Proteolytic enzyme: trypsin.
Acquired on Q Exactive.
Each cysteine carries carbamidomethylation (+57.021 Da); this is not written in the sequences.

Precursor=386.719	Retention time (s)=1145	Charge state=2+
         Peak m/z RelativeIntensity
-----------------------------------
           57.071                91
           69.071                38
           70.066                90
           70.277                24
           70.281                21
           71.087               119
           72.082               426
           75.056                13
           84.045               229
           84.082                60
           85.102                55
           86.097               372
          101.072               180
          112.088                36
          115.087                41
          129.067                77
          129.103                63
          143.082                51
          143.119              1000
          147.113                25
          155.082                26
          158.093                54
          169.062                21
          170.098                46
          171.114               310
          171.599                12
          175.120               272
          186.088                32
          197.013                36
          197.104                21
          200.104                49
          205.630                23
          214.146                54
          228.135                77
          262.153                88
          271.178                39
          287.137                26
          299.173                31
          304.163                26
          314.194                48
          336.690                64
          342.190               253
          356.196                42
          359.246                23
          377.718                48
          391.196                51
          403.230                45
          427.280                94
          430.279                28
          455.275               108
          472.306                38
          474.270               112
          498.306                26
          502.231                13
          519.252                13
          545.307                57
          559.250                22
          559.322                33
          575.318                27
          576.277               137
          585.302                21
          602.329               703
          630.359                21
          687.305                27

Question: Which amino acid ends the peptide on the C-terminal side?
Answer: Arginine, symbol R.

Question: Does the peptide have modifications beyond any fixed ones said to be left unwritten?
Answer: No modification to report.

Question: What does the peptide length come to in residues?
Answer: Residues: 8.

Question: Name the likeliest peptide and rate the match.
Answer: AVGAAVER
Certainty: 99%

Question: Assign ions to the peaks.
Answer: {"imm. V": 72.082, "imm. E-H2O": 84.045, "int. GA-CO": 101.072, "imm. R-NH3": 112.088, "int. AA-CO": 115.087, "int. GA": 129.067, "int. AA": 143.082, "a2": 143.119, "y1-NH3": 158.093, "b2": 171.114, "y1": 175.120, "int. GAA": 200.104, "b3": 228.135, "a4": 271.178, "y2-NH3": 287.137, "b4": 299.173, "y2": 304.163, "precursor-H2O++": 377.718, "y3": 403.230, "y4": 474.270, "y5": 545.307, "y6-NH3": 585.302, "y6": 602.329}